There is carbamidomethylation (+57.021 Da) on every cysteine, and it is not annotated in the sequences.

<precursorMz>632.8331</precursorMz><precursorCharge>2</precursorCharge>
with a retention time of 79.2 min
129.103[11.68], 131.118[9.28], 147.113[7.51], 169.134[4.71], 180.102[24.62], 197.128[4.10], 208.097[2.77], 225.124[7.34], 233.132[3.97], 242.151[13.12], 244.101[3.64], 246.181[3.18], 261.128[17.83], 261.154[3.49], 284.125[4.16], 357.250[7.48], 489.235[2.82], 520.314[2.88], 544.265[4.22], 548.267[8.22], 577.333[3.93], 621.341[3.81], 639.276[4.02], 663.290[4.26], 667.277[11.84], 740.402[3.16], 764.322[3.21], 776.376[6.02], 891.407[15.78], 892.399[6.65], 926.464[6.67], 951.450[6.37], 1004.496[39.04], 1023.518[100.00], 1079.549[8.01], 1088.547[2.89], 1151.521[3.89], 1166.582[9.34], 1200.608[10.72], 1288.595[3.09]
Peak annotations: {"y1": 147.113, "y3": 357.250, "y4": 520.314, "y5": 577.333, "y6": 740.402, "y8": 926.464, "y9": 1023.518, "b2": 242.151, "y1-H2O": 129.103, "b2-NH3": 225.124, "int PGE": 284.125, "int PGEYGY": 667.277}
Likeliest peptide: IQPGEYGYPLK
Match probability: 0.99
Lower-ranked matches: none in contention
Formula: C60H89N13O17
Mass error: +1.3 ppm
Precursor neutral mass: 1263.652 Da
Order taken from the database: I1-Q2, G4-E5, P9-L10
Likely also present: IM[Oxidation]IDLDGTENK, 2+, precursor 632.81. Ions: b2 261.128, b4 489.235, y5 548.267, y7 776.376, y8 891.407, y9 1004.496, y10 1151.521

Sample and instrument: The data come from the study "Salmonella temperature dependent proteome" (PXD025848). Origin (species): Salmonella enterica subsp. enterica serovar Typhimurium str. 14028S. Late-log cells lysed in 9.3 M urea; DTT reduction, iodoacetamide alkylation, LysC/trypsin digestion; nano-LC on PepMap C18 (50 cm, 180 min gradient) with Q Exactive Plus, data-dependent MS/MS, label-free quantification. The sample: strain: 14028s (NCTC 12023); genotype: wild type; material: whole cell lysate; treatment: growth temperature 20 °C; medium: LB medium. The peptides result from digestion with trypsin.